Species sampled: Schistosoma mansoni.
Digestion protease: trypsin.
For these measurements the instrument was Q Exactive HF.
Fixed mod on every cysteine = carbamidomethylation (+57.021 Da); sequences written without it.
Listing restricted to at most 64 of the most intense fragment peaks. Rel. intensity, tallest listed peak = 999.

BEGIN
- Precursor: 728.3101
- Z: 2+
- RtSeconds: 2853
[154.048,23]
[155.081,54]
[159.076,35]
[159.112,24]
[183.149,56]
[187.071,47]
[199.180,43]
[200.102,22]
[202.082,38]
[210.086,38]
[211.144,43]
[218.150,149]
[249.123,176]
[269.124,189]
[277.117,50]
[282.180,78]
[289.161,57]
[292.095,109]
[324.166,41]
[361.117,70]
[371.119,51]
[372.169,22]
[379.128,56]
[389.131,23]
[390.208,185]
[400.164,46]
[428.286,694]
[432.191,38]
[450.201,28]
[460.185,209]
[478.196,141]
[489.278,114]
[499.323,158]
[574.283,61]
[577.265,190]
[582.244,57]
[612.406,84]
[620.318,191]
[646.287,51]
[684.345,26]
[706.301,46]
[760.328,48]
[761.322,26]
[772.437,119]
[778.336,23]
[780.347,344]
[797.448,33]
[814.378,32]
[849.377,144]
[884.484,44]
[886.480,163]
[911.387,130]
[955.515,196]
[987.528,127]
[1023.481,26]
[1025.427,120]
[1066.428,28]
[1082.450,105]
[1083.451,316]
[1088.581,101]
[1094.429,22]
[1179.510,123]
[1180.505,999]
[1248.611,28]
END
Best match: FEPGNMCMVTGGR (prob. 99%)
Modifications: only the fixed ones; Chemical formula: C59H94N18O19S3; Calculated monoisotopic mass: 1454.6105 Da; Intensity explained: 26%; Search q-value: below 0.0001; Order not fixed by the main ion series: F1-E2, G11-R13
Interpreted peaks:
* 249.123 = a2
* 269.124 = internal PGN
* 277.117 = b2
* 289.161 = y3
* 390.208 = y4
* 400.164 = internal PGNM
* 489.278 = y5
* 620.318 = y6
* 780.347 = y7
* 911.387 = y8
* 1025.427 = y9
* 1082.450 = y10
* 1179.510 = y11